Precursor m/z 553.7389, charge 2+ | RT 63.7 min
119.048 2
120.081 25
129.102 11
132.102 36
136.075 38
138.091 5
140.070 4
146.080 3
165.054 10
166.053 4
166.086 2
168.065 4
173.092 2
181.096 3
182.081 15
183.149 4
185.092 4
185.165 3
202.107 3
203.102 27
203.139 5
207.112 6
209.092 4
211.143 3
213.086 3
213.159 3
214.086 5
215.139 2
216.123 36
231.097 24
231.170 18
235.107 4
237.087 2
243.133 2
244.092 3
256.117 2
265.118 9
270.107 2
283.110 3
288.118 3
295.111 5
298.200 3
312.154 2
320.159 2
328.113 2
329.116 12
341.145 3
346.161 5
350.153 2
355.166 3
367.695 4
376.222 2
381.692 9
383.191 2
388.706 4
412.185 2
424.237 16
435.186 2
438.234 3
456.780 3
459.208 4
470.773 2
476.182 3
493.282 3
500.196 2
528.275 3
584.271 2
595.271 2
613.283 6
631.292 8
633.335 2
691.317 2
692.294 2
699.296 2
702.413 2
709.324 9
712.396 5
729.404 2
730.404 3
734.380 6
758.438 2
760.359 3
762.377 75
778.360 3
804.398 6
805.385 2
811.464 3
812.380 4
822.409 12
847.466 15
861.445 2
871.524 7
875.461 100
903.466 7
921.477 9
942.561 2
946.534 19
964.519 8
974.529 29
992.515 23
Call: TELDTAFM[+15.9949]Y
Match confidence: firm
PTMs: oxidation on M8 | Error: -0.5 ppm | Explained intensity: 23% | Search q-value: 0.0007 | Species: Homo sapiens | Observed mass: 1105.463 Da | Stretches of unproven order: T1-E2, L3-D4, T5-A6
Peak annotations: 136.075 [Imm-Y], 203.102 [a2], 120.081 [Imm-F], 231.097 [b2], 182.081 [y1], 329.116 [y2], 265.118 [y2-CH4SO], 631.292 [b6], 613.283 [b6-H2O], 812.380 [y7-CH4SO], 459.208 [b4], 778.360 [b7], 476.182 [y3], 213.086 [b2-H2O], 288.118 [int. DTA], 320.159 [int. TAF], 435.186 [int. DTAF], 270.107 [int. DTA-H2O], 699.296 [y6-CH4SO], 412.185 [y3-CH4SO], 584.271 [y5-CH4SO]

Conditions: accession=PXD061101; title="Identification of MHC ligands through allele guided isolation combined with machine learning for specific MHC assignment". Derived from Homo sapiens. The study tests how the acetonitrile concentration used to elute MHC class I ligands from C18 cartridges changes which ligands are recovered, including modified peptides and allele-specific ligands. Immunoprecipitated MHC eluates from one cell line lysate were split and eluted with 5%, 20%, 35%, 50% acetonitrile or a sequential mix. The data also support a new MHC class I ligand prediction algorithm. Recorded for this sample: strain: LP-1; material: cell line MHC class I immunopeptides; extract: 35% acetonitrile C18 elution. Undigested sample; no protease applied. Measured on Q Exactive (HCD).